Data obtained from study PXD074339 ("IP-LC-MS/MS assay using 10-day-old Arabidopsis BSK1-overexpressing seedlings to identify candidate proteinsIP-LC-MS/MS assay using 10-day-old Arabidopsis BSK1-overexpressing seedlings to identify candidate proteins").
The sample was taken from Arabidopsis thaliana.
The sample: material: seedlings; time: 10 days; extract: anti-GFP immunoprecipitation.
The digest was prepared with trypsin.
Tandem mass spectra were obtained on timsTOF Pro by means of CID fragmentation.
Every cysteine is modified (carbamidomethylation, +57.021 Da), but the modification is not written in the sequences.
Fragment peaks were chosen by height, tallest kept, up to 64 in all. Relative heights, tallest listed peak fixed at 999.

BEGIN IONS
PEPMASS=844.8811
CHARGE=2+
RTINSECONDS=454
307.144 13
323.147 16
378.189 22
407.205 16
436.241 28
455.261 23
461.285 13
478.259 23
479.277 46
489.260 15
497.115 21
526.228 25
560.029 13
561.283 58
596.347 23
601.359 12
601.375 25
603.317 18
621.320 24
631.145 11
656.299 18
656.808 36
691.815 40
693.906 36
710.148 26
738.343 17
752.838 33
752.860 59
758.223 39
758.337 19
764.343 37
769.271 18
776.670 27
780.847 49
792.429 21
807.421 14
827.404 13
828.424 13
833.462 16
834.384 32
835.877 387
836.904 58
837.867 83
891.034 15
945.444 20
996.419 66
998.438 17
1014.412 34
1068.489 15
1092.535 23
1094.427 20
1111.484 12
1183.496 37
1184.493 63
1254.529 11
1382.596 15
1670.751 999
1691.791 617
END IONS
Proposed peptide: QGHLAADCTNDKACK
Certainty: 0.90
Monoisotopic mass: 1687.7406 Da
Explained intensity: 21%
Precursor neutral mass: 1687.748 Da
Order taken from the database: G2-H3, L4-D7, C8-D11, C14-K15
Fragment matches: 307.144 -> y2; 996.419 -> y8; 780.847 -> y14^2+; 323.147 -> b3; 1183.496 -> b11; 656.299 -> b12^2+; 1382.596 -> b13; 691.815 -> b13^2+; 1094.427 -> y9-NH3; 489.260 -> b5-H2O; 561.283 -> b6-NH3; 835.877 -> precursor-H2O^2+